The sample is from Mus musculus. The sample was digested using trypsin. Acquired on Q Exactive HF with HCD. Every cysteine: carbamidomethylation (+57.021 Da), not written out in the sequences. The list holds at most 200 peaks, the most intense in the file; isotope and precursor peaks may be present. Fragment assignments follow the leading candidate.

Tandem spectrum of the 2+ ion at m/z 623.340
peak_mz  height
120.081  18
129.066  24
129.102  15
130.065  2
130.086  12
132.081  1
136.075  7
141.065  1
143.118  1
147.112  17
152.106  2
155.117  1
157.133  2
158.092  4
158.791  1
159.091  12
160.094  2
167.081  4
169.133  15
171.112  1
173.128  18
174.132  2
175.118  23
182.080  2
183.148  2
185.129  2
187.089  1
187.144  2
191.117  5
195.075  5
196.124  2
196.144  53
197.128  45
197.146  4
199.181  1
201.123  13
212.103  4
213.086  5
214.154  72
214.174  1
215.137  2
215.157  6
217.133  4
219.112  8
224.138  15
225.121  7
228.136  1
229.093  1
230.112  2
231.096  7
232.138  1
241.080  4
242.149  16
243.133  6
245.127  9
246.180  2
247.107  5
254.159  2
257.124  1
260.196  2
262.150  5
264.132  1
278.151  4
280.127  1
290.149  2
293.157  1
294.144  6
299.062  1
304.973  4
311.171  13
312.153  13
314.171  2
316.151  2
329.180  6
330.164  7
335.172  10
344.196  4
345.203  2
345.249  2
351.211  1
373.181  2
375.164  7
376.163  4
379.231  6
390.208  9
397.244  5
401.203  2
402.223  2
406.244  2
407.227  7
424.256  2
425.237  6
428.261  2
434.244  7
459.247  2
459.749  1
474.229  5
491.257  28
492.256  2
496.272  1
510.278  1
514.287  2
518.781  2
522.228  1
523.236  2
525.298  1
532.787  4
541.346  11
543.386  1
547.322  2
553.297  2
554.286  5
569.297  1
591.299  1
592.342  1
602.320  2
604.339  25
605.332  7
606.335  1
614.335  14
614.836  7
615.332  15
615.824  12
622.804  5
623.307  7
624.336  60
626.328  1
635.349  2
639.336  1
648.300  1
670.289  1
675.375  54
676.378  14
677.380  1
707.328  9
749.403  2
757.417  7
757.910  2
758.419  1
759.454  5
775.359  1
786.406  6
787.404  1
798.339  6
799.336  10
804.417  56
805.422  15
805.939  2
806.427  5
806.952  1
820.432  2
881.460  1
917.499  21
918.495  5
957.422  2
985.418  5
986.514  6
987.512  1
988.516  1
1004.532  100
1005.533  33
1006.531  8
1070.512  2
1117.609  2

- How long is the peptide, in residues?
  The peptide is 11 residues long.

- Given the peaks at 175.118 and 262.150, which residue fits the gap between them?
  The residue mass of serine (S) is 87.032, which matches the gap of 87.032.

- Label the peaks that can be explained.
  157.13 is int(AL-28) | 158.09 is y1-17 | 173.13 is int(IS-28) | 174.13 is int(IS-28) isotope | 175.12 is y1 | 185.13 is int(AL) | 187.14 is int(LT-28) | 197.13 is int(LT-18) | 201.12 is int(IS) | 212.10 is int(TQ-18) | 214.15 is a2 | 215.14 is int(LT) | 215.16 is a2 isotope | 224.14 is b2-18 | 225.12 is b2-17 | 230.11 is int(TQ) | 242.15 is b2 | 243.13 is int(LE) | 262.15 is y2 | 311.17 is b3-18 | 312.15 is b3-17 | 314.17 is int(LEA) | 329.18 is b3 | 330.16 is int(SLE) | 373.18 is y3-17 | 390.21 is y3 | 401.20 is int(SLEA) | 424.26 is b4-18 | 425.24 is b4-17 | 474.23 is y4-17 | 491.26 is y4 | 492.26 is y4 isotope | 553.30 is b5-18 | 604.34 is y5 | 614.34 is precursor-18^2+ | 614.84 is precursor-18^2+ isotope | 675.38 is y6 | 676.38 is y6 isotope | 677.38 is y6 2nd isotope | 786.41 is y7-18 | 787.40 is y7-18 isotope | 804.42 is y7 | 805.42 is y7 isotope | 806.43 is y7 2nd isotope | 917.50 is y8 | 918.50 is y8 isotope | 986.51 is y9-18 | 987.51 is y9-18 isotope | 988.52 is y9-18 2nd isotope | 1004.53 is y9 | 1005.53 is y9 isotope | 1006.53 is y9 2nd isotope | 1117.61 is y10

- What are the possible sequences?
  QISLEALTQSR, 99%

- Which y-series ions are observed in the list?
  y1, y2, y3, y4, y5, y6, y7, y8, y9 and y10.

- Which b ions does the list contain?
  b2 and b3.

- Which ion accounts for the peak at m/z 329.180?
  The annotation at m/z 329.180 is b3, which stands for the first 3 residues (QIS), charge 1+.

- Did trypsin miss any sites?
  No missed cleavages.